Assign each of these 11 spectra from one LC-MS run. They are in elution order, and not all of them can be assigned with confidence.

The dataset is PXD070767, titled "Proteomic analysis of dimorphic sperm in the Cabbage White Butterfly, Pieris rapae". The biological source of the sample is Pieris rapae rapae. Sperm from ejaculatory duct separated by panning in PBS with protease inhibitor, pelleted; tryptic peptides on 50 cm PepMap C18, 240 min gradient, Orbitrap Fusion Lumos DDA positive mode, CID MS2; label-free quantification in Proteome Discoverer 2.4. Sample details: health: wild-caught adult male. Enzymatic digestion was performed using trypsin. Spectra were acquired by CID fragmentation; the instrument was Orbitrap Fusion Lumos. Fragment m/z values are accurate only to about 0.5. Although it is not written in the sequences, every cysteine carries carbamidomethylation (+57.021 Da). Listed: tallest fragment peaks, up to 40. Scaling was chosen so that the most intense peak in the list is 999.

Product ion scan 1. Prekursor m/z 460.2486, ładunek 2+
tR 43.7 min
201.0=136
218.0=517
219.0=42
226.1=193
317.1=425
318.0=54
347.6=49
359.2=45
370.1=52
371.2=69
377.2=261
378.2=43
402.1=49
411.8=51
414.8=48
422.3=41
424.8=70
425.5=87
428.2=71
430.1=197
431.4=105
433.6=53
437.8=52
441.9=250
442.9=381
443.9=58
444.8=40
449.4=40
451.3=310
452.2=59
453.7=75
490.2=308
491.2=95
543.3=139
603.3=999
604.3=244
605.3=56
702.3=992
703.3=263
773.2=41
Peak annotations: 201.0 is b2-NH3, 218.0 is b2, 317.1 is b3, 377.2 is y3, 378.2 is y3 13C, 430.1 is b4, 451.3 is p-H2O^2+, 490.2 is y4, 491.2 is y4 13C, 543.3 is b5, 603.3 is y5, 604.3 is y5 13C, 702.3 is y6, 703.3 is y6 13C, 773.2 is b7
Match: GCVILTEK
Certainty: 99%
Source protein: glutamine synthetase (PMACD_LOCUS2249, A0A821N3F1)
Observed mass: 918.483 Da

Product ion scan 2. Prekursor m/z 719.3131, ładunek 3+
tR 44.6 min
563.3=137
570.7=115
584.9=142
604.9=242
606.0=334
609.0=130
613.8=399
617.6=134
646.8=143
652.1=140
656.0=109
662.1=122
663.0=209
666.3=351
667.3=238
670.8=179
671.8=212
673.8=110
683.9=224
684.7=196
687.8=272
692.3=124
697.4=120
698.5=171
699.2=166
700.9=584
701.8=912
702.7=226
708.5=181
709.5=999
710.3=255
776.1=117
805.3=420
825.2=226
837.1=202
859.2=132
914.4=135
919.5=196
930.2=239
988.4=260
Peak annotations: 563.3 is y9^2+, 584.9 is b10^2+, 613.8 is y10^2+, 662.1 is y6, 666.3 is b11^2+, 805.3 is b13^2+, 825.2 is y7, 919.5 is b15^2+, 930.2 is b8, 988.4 is y8
Match: SNENRDVDTHYYDLDGSR
Certainty: 90%
Source protein: Uncharacterized protein (A0A220K8L8)
Observed mass: 2154.917 Da

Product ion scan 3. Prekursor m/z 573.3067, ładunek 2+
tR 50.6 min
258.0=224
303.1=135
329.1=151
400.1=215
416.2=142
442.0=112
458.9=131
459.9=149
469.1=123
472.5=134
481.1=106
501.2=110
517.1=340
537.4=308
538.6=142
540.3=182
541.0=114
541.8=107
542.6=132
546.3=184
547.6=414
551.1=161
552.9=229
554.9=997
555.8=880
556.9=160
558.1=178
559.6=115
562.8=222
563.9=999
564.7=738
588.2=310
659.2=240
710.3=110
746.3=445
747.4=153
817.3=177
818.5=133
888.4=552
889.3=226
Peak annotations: 258.0 is b2, 303.1 is y2, 329.1 is b3, 400.1 is b4, 416.2 is y3, 469.1 is b5-H2O, 517.1 is y4, 558.1 is b6, 563.9 is p-H2O^2+, 588.2 is y5, 659.2 is y6, 746.3 is y7, 747.4 is y7 13C, 817.3 is y8, 888.4 is y9, 889.3 is y9 13C
Match: WAAASAATLQR
Certainty: 99%
Observed mass: 1144.599 Da

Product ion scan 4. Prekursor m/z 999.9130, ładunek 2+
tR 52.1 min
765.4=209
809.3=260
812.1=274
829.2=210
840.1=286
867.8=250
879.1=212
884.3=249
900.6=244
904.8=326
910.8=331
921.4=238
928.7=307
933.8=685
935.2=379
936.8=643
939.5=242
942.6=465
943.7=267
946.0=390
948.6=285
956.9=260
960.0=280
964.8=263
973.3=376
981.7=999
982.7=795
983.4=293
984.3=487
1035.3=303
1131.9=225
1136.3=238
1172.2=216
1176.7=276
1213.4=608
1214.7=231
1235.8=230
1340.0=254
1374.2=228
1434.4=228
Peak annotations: -
Match: TDNCNTCECVIIDEQK
Certainty: 60%
Observed mass: 1997.811 Da

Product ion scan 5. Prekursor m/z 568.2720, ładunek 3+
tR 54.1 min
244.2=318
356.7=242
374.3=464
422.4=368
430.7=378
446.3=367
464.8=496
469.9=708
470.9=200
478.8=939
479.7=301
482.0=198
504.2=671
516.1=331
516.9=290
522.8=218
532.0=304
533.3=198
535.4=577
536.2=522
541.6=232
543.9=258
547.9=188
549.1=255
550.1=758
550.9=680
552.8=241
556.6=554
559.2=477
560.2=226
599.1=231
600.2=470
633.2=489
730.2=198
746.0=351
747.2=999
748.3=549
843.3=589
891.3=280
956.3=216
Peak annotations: 374.3 is y6^2+, 422.4 is b7^2+, 430.7 is y7^2+, 478.8 is b8^2+, 482.0 is b4-H2O, 504.2 is y4, 543.9 is y9-H2O^2+, 552.8 is y9^2+, 599.1 is b5, 600.2 is b10^2+, 633.2 is y5, 730.2 is y6-NH3, 747.2 is y6, 748.3 is y6 13C, 843.3 is b7, 956.3 is b8
Match: FHNTVDEINEDTLR
Certainty: 90%
Source protein: Uncharacterized protein (PMACD_LOCUS7842, A0A821SST4)
Observed mass: 1701.794 Da

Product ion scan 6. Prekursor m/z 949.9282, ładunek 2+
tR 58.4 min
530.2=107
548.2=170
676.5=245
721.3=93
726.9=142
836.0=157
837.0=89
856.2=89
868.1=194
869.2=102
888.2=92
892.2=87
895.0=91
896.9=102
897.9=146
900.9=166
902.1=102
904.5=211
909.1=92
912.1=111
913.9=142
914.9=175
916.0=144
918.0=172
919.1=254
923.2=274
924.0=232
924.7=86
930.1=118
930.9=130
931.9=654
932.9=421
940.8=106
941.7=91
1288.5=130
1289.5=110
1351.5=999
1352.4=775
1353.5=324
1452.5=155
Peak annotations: 530.2 is b5-H2O, 548.2 is b5, 726.9 is y12^2+, 940.8 is p-H2O^2+, 1288.5 is b11, 1289.5 is b11 13C, 1351.5 is y11, 1352.4 is y11 13C, 1452.5 is y12
Match: FADLTPEEQEQM(+15.99)M(+15.99)GLK
Certainty: 90%
Source protein: Seminal fluid protein (A0A220K8K6)
Observed mass: 1897.842 Da

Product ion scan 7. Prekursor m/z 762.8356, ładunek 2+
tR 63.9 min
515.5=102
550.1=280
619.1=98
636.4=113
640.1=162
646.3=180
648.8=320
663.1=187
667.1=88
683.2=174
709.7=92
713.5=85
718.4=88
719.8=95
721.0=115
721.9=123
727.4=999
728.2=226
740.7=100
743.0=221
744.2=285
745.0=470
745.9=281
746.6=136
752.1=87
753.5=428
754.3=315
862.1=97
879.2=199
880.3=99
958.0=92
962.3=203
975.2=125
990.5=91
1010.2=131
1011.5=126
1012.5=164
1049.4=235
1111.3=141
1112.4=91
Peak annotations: 550.1 is y4, 648.8 is y11^2+, 663.1 is y5, 753.5 is p-H2O^2+, 862.1 is b8, 879.2 is y7, 880.3 is y7 13C, 975.2 is b9, 1010.2 is y8, 1111.3 is y9, 1112.4 is y9 13C
Match: DIGQTMSEICNEK
Certainty: 99%
Observed mass: 1523.657 Da

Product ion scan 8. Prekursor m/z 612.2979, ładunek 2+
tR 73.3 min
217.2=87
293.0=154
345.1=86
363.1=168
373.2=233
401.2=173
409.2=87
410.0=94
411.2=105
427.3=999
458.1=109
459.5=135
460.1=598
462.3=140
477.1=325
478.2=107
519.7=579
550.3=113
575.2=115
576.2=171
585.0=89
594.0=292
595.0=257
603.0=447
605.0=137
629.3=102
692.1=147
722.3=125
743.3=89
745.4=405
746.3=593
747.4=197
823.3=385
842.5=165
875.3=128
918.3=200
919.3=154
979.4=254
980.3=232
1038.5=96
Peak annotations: 217.2 is a2, 373.2 is a4, 401.2 is y3 or b4, 458.1 is y4, 603.0 is p-H2O^2+, 692.1 is y6, 823.3 is y7, 979.4 is y9
Match: LMGVMSFGPER
Certainty: 90%
Observed mass: 1222.581 Da

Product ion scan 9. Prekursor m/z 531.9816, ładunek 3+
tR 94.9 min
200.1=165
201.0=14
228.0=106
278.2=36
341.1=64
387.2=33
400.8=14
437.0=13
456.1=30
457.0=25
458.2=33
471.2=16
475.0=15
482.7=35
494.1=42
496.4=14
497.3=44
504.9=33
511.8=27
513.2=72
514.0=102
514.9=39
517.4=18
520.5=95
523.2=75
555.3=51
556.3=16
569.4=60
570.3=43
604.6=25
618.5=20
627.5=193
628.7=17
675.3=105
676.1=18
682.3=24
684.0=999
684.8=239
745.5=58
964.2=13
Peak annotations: 200.1 is a2, 228.0 is b2, 278.2 is y5^2+, 341.1 is b3, 387.2 is y3, 456.1 is b4, 458.2 is y4, 513.2 is y9^2+, 520.5 is b9^2+, 555.3 is y5, 556.3 is y5 13C, 627.5 is y11^2+, 675.3 is y12-NH3^2+ or y12-H2O^2+, 682.3 is b6, 684.0 is y12^2+
Match: NILDIIKDNPALVR
Certainty: 99%
Source protein: Uncharacterized protein (PMACD_LOCUS5459, A0A821QV38)
Observed mass: 1592.923 Da

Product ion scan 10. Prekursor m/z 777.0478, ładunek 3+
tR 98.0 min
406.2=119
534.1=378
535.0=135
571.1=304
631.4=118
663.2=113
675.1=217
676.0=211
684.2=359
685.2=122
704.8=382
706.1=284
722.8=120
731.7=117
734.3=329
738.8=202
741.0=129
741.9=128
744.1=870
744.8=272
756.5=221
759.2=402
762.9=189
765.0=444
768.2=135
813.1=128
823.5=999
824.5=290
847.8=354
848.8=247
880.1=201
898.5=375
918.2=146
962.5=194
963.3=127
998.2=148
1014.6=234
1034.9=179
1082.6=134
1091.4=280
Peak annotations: 406.2 is y3 or b3, 534.1 is y5, 535.0 is y5 13C, 706.1 is y7, 734.3 is b12^2+, 762.9 is b13^2+, 847.8 is b15^2+, 898.5 is b16^2+, 918.2 is b17-H2O^2+, 962.5 is y18^2+ or b18^2+, 998.2 is b19^2+
Match: YIECFIAEQTLVGVATGAACR
Certainty: 60%
Observed mass: 2328.122 Da

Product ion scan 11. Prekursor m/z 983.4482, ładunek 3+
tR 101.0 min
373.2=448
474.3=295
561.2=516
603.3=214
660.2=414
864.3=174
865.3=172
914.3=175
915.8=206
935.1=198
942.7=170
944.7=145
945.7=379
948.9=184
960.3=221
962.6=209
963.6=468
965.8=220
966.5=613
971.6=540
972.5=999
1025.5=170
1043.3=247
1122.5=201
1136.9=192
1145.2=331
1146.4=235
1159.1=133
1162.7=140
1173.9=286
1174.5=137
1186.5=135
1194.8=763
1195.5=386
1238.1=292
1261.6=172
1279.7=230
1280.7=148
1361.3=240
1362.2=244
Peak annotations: 373.2 is y3, 474.3 is y4, 561.2 is y5, 603.3 is b6, 660.2 is y6, 864.3 is y8, 914.3 is y15^2+, 1043.3 is b17^2+, 1145.2 is b19^2+, 1173.9 is y19^2+, 1194.8 is b20^2+, 1238.1 is b21^2+, 1279.7 is y21^2+ or b22-H2O^2+
Match: TGTMLVNLQYDCIDNWCGFVSTPTR
Certainty: 90%
Source protein: Seminal fluid protein HACP030 (PMACD_LOCUS2189, A0A821MYR3)
Observed mass: 2947.323 Da